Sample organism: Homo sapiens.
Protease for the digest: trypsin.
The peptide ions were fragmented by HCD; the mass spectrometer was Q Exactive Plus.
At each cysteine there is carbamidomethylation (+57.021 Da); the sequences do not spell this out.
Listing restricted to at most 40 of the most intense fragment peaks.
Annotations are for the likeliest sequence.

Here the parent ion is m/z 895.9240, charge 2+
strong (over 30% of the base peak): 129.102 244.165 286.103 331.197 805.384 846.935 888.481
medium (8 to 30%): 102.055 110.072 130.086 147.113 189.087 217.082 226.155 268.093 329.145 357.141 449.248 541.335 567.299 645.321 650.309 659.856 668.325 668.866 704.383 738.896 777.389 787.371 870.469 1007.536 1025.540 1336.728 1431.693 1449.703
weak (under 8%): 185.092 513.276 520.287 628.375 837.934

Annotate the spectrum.
147.113: y1 +K | 244.165: y2 +P | 331.197: y3 +S | 541.335: y5 +PL | 888.481: y8 +PYS | 1025.540: y9 +H | 513.276: y9++ | 1336.728: y12 +PTL | 668.866: y12++ | 704.383: y13++ +A | 217.082: b2 +SE | 129.102: y1-H2O | 130.086: y1-NH3 | 226.155: y2-H2O | 870.469: y8-H2O | 1007.536: y9-H2O | 659.856: y12-H2O++ | 738.896: y14-H3PO4++ | 286.103: b3-H3PO4 | 357.141: b4-H3PO4 | 668.325: b7-H3PO4 | 805.384: b8-H3PO4 | 1449.703: b14-H3PO4 | 189.087: a2 | 846.935: precursor-H3PO4++ | 185.092: internal SP | 449.248: internal PTLH | 645.321: internal PYSPLS | 102.055: imm. E | 110.072: imm. H

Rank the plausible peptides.
SES(+79.97)APTLHPYSPLSPK (confidence 0.99)

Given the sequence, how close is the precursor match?
The deviation from the calculated m/z of 895.9217 is +2.6 ppm.

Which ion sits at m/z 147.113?
m/z 147.113 is due to y1, that is, the last residue (K), charge 1+.

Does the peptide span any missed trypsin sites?
Zero.